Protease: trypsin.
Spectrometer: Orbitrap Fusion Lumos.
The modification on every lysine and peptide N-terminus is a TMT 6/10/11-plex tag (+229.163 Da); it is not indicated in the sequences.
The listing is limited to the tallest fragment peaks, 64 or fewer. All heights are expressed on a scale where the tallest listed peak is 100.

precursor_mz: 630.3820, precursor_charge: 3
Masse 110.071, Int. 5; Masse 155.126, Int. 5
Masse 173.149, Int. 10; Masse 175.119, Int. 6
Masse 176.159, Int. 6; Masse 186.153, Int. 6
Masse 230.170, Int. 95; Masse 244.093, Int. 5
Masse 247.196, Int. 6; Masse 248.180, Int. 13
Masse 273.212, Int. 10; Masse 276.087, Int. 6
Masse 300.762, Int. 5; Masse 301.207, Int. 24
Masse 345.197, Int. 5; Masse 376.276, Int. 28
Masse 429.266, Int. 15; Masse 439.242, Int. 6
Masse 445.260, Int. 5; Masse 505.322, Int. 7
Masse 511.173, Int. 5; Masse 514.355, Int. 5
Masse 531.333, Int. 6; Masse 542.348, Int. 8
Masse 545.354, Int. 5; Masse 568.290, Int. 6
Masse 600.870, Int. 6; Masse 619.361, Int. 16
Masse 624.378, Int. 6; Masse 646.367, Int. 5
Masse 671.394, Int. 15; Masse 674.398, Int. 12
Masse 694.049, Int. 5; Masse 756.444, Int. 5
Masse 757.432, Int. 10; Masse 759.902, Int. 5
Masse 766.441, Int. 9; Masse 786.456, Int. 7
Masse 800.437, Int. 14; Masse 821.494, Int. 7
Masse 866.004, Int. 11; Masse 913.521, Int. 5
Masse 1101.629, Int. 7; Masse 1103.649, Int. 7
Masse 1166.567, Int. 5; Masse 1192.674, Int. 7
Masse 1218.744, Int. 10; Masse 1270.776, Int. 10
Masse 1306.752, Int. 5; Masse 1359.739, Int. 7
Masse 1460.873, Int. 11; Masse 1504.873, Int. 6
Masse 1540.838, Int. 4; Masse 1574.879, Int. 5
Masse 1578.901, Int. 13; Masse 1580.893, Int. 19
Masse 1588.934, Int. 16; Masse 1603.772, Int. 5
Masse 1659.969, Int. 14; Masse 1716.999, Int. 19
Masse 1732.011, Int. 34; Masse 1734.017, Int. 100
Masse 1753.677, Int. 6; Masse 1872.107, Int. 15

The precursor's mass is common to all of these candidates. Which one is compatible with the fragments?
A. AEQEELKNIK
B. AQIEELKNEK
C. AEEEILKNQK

(B)
Matching the b and y ions to the spectrum gives 4 for A, 16 for B and 4 for C.

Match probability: 0.99
Annotation:
ion	m/z
intact tag	230.17
a1	273.21
b1	301.21
y1	376.28
b2	429.27
y2	505.32
a3	514.36
b3	542.35
y5^2+	545.35
y6-H2O^2+	600.87
y3	619.36
precursor-H2O^3+	624.38
b4	671.39
y7^2+	674.40
b9^2+	757.43
y9-NH3^2+	786.46
b5	800.44
b6	913.52
y6	1218.74
b7	1270.78
y8	1460.87
y9	1588.93